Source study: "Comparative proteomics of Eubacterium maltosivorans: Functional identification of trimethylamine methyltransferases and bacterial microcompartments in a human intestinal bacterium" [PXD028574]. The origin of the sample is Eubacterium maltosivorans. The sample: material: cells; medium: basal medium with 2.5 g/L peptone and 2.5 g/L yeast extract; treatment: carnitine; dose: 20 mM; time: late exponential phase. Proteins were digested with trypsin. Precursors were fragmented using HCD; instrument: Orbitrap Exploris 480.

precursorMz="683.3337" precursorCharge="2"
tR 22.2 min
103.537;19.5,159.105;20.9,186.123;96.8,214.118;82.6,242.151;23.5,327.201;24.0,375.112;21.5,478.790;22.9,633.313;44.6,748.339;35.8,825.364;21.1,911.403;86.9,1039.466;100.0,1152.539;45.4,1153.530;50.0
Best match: NVLQYDNVMNR, 0.99
PTMs: none; Mass error: +1.6 ppm; Intensity explained: 78%; Backbone bonds with an ion: 5 of 10; Protein match: Protein translocase subunit SecA (secA, A0A4P9CCC2); Protein positions: 610-620; Species: Eubacterium maltosivorans; Precursor neutral mass: 1364.653 Da
Peaks accounted for:
1039.466: y8
186.123: a2
911.403: y7
214.118: b2
1152.539: y9
633.313: y5
748.339: y6
327.201: b3
242.151: internal LQ